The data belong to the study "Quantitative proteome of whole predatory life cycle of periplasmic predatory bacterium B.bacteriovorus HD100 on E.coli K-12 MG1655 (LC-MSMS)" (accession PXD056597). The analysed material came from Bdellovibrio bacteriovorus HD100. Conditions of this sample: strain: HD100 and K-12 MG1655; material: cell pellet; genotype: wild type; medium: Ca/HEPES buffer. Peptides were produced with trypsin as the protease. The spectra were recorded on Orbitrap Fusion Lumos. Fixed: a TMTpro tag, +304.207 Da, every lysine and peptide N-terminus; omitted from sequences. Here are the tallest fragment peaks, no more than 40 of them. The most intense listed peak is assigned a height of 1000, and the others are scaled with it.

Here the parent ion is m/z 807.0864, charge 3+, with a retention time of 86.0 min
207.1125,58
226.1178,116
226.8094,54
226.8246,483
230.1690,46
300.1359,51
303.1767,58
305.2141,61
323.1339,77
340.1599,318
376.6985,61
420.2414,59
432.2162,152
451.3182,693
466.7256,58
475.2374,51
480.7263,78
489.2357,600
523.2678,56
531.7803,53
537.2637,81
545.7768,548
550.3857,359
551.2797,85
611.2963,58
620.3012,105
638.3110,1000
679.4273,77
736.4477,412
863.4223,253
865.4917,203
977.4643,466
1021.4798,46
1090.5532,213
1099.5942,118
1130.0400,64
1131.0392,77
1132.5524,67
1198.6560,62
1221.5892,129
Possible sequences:
  DMSPQNIMVSFEGEVK: 99%
Modifications: only the fixed ones
Formula: C93[13C]14H173N21[15N]4O33S2
Calculated mass: 2418.2420 Da
Precursor error: -1.9 ppm
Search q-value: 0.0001
Protein match: Pkn protein (pkn, Q6MIK7)
Location: 150-165
Precursor neutral mass: 2418.237 Da
Peak annotations: 638.3110 [b3] | 451.3182 [y1] | 977.4643 [b6] | 736.4477 [y4] | 550.3857 [y2] | 340.1599 [PQN internal] | 863.4223 [b5] | 1090.5532 [b7] | 865.4917 [y5] | 1221.5892 [b8] | 1099.5942 [y7] | 226.1178 [PQ internal] | 620.3012 [b3-H2O] | 551.2797 [b2] | 679.4273 [y3] | 1198.6560 [y8] | 305.2141 [whole tag] | 420.2414 [b1]